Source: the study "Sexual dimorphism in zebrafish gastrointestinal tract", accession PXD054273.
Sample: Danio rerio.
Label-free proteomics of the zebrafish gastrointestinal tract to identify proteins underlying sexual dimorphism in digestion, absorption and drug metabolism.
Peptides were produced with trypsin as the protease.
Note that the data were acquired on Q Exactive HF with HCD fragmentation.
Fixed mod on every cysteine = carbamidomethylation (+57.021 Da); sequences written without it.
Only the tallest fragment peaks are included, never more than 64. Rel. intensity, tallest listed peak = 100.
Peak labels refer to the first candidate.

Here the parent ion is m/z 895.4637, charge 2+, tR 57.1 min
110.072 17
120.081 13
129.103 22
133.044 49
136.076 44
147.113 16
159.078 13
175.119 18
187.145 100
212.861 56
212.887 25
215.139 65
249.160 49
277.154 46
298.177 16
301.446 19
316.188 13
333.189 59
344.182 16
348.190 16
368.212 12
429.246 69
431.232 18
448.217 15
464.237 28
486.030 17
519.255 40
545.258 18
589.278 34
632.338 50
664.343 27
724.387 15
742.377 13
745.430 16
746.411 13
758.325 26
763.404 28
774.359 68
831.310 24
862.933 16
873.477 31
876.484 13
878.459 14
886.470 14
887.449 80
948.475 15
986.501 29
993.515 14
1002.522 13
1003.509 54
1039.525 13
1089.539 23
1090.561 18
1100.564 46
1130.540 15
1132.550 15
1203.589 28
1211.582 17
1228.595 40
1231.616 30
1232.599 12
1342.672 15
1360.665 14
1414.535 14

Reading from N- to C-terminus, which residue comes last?
K (lysine).

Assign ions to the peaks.
887.449 (y8); 429.246 (y4); 774.359 (y7); 249.160 (a2); 133.044 (imm C(cam)); 1100.564 (y10); 277.154 (b2); 136.076 (imm Y); 1228.595 (y11); 589.278 (y5); 986.501 (y9); 129.103 (y1-H2O); 431.232 (b4-H2O); 1211.582 (y11-NH3); 147.113 (y1); 348.190 (b3); 886.470 (parent-H2O 2+)

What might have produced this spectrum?
- YIATLQNVIGQCPGQK (confidence 0.99)

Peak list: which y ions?
y1, y4, y5, y7, y8, y9, y10 and y11.

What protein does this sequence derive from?
Prolyl endopeptidase isoform X1 (prep, A0AC58I311), residues 651 to 666.